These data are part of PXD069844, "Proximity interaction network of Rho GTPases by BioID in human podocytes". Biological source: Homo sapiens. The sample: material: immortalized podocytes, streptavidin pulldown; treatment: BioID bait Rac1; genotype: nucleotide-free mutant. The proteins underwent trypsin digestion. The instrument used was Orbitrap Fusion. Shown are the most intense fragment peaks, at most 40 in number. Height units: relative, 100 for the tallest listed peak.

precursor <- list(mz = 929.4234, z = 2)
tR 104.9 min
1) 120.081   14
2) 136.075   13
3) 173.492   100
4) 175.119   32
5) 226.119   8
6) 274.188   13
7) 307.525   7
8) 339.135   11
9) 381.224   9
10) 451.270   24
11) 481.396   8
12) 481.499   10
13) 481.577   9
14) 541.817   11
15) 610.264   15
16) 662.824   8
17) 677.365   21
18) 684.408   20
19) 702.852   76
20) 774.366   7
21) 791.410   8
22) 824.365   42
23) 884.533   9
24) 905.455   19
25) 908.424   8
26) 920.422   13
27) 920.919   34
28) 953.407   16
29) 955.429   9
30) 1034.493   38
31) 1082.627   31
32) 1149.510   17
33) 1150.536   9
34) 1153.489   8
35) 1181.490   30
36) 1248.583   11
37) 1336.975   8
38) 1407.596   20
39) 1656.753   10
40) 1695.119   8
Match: (+27.99)-YFDRVDENNPEYLR [80%]; alternatively none of these [20%]
Observed mass: 1856.832 Da
Identified fragments:
- y1, 175.119
- y3, 451.270
- y5, 677.365
- y6, 791.410
- y7, 905.455
- y8, 1034.493
- y9, 1149.510
- y10, 1248.583
- y11(2+), 702.852
- b2, 339.135
- b4, 610.264
- b6, 824.365
- b7, 953.407
- b9, 1181.490
- b11, 1407.596
- precursor-H2O(2+), 920.422
- precursor-NH3(2+), 920.919
- imm F, 120.081
- imm Y, 136.075